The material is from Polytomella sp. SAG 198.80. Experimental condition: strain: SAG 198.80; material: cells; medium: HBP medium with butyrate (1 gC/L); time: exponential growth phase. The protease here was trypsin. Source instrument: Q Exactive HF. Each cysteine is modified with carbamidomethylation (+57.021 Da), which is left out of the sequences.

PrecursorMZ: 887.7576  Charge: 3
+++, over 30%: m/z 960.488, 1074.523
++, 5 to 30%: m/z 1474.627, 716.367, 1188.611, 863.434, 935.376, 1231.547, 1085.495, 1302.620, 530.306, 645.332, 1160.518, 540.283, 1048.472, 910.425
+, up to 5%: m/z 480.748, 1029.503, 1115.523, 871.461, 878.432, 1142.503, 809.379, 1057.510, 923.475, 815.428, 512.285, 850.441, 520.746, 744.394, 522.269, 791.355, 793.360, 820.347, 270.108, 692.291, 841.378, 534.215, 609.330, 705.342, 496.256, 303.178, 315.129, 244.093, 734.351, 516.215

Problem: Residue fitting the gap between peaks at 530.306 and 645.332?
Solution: Taking the difference yields 115.026, in agreement with aspartate (D), residue mass 115.027.

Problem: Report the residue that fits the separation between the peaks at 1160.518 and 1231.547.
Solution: The residue matching the gap of 71.029 is alanine (A), residue mass 71.037.

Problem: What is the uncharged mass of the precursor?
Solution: 2660.251 Da, which is the difference m/z − 1.00728 multiplied by 3.

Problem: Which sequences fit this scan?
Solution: KTFYPGDTYSAQDLNPFADQVAGR (99%)

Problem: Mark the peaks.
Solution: 244.093 (int. QD), 270.108 (int. PGD), 303.178 (y3), 315.129 (int. AQD), 480.748 (y9²⁺), 512.285 (a4), 522.269 (b4-H2O), 530.306 (y5), 534.215 (int. PGDTY), 540.283 (b4), 645.332 (y6), 716.367 (y7), 809.379 (b7), 863.434 (y8), 910.425 (b8), 960.488 (y9), 1057.510 (y10-NH3), 1074.523 (y10), 1142.503 (b10-H2O), 1160.518 (b10), 1231.547 (b11), 1302.620 (y12), 1474.627 (b13)